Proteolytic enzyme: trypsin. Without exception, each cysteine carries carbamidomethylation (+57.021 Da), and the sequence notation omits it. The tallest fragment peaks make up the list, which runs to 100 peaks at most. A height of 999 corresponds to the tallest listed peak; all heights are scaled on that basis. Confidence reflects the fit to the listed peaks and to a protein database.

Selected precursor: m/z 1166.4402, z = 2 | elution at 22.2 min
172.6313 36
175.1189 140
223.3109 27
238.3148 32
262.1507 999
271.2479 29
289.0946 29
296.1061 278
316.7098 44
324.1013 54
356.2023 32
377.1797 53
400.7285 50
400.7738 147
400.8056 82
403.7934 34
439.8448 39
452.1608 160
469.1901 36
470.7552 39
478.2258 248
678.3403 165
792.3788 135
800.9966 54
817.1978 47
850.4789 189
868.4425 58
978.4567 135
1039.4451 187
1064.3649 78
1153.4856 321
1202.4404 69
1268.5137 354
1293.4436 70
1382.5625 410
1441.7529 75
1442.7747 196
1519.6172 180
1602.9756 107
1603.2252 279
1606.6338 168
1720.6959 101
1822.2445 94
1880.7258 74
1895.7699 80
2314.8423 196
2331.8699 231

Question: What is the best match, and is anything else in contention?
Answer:
1. CYQCNSHNDNSCNSITDSR, secure

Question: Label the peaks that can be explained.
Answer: 175.12 y1 | 262.15 y2 | 377.18 y3 | 478.23 y4 | 678.34 y6 | 792.38 y7 | 1039.45 y9 | 1153.49 y10 | 1268.51 y11 | 1382.56 y12 | 1519.62 y13 | 1606.63 y14 | 1720.70 y15 | 1880.73 y16 | 324.10 b2 | 452.16 b3 | 1064.36 b8 | 1293.44 b10 | 296.11 a2 | 2331.87 prec | 289.09 internal QC

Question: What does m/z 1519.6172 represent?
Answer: The annotation at m/z 1519.6172 is y13, which stands for the last 13 residues (HNDNSCNSITDSR), charge 1+.

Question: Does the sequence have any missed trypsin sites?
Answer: Zero.

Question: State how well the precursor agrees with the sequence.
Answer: The calculated m/z comes out at 1166.4422, for an error of -1.7 ppm.